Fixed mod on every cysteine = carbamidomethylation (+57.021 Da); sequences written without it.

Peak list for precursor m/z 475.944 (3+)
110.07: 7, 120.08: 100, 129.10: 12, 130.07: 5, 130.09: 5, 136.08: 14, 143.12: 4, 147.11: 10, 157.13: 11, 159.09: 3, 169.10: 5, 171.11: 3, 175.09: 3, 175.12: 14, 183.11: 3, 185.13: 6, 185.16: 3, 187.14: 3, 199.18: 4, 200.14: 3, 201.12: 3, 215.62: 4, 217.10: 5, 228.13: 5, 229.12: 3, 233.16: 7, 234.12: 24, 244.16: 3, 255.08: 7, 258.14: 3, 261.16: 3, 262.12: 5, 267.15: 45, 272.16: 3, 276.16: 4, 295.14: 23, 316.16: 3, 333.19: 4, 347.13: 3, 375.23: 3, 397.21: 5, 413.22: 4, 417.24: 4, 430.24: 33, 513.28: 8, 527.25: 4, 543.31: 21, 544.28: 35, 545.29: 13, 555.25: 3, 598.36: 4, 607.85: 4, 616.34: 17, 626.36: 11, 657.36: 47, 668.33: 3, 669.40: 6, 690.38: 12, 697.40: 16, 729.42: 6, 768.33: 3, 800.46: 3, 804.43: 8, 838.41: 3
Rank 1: RPTSALALAQLER
Confidence in the match: fairly confident, 90%
Competing matches: none close
PTMs: none; Formula: C61H108N20O19; Share of listed intensity explained: 13%; Bonds covered: 6 of 12; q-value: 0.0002; Measured neutral mass: 1424.810 Da; Stretches of unproven order: R1-A5, A9-Q10, L11-E12
Fragment annotation: 175.12: y1 | 417.24: y3 | 513.28: b5 | 616.34: y5 | 626.36: b6 | 669.40: a7 | 697.40: b7 | 729.42: y6 | 800.46: y7

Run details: Recorded for this sample: organism: human gut metagenome; material: feces (ex vivo cultured gut microbiota). The digesting enzyme was trypsin. These are HCD spectra acquired on Orbitrap Exploris 480.